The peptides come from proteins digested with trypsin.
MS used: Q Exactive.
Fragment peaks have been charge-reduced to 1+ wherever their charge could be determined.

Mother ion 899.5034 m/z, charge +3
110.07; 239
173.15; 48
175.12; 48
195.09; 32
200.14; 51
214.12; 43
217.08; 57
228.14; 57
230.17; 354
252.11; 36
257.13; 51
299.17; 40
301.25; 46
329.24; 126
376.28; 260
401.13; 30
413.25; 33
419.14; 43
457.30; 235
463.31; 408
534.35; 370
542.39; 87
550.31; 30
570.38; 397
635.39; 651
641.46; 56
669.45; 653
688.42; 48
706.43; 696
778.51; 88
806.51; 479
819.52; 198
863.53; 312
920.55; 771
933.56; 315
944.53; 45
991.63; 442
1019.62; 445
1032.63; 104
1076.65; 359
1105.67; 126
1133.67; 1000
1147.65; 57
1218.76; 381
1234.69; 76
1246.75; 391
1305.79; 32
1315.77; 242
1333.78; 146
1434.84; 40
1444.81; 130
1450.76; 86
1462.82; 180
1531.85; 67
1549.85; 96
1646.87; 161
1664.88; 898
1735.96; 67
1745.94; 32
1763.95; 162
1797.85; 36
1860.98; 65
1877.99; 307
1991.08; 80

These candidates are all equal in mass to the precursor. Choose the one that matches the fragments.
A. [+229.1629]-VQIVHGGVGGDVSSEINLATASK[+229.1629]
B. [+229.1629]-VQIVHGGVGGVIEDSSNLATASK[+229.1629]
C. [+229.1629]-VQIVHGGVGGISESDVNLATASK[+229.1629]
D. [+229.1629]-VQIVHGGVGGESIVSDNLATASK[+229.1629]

Candidate C: [+229.1629]-VQIVHGGVGGISESDVNLATASK[+229.1629].

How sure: near certain
Annotated peaks: imm. H 110.07; internal HG 195.09; internal NL-CO 200.14; internal VN 214.12; internal SE 217.08; internal NL 228.14; whole tag 230.17; internal HGG 252.11; internal NLA 299.17; a1 301.25; b1 329.24; y1 376.28; internal SESD 419.14; b2 457.30; y2 463.31; y3 534.35; a3 542.39; b3 570.38; y4 635.39; a4 641.46; b4 669.45; y5-H2O 688.42; y5 706.43; a5 778.51; b5 806.51; y6 819.52; b6 863.53; b7 920.55; y7 933.56; a8 991.63; b8 1019.62; y8 1032.63; b9 1076.65; a10 1105.67; b10 1133.67; y9 1147.65; a11 1218.76; y10 1234.69; b11 1246.75; a12 1305.79; b12-H2O 1315.77; b12 1333.78; a13 1434.84; b13-H2O 1444.81; y12 1450.76; b13 1462.82; b14-H2O 1531.85; b14 1549.85; b15-H2O 1646.87; b15 1664.88; a16 1735.96; b16-H2O 1745.94; b16 1763.95; b17-NH3 1860.98; b17 1877.99; b18 1991.08